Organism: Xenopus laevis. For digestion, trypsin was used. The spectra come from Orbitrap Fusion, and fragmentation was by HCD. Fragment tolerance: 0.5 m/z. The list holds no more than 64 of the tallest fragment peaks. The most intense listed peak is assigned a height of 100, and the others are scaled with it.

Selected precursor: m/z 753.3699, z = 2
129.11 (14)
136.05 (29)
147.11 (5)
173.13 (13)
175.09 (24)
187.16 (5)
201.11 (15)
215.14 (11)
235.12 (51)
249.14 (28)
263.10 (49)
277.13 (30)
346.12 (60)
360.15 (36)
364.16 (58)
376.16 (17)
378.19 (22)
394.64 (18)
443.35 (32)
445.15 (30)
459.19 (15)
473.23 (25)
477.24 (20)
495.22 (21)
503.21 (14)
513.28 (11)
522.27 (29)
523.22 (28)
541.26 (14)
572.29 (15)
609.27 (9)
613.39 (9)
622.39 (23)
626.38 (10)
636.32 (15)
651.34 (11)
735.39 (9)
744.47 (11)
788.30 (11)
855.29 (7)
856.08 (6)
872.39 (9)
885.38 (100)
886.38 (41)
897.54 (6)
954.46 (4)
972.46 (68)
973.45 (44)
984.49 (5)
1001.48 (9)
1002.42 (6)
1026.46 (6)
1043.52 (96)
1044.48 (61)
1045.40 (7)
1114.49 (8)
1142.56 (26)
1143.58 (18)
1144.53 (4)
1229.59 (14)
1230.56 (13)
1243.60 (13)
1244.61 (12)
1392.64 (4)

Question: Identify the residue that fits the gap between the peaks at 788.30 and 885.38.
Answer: The gap equals 97.08 and corresponds to proline (P), which has a residue mass of 97.05.

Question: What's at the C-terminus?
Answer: R, arginine.

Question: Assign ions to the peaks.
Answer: y1 +R (175.09) | y4 +FVT (522.27) | y5 +E (651.34) | y6 +H (788.30) | y6^2 (394.64) | y7 +P (885.38) | y7^2 (443.35) | y8 +S (972.46) | y9 +A (1043.52) | y10 +V (1142.56) | y10^2 (572.29) | y11 +T (1243.60) | y11^2 (622.39) | b2 +DF (263.10) | b3 +T (364.16) | b8 (855.29) | b9 +E (984.49) | b11 +FV (1230.56) | y8-H2O (954.46) | y9-NH3 (1026.46) | y9-H2O^2 (513.28) | y11-H2O^2 (613.39) | b3-H2O (346.12) | b4-H2O (445.15) | b10-NH3 (1114.49) | a2 (235.12) | p-H2O^2 (744.47) | y7 iso1 (886.38) | y8 iso1 (973.45) | y9 iso1 (1044.48) | y10 iso1 (1143.58) | y11 iso1 (1244.61)

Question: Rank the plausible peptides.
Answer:
- DFTVASPHEFVTR (prob. 99%)

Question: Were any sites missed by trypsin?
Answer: No site was missed.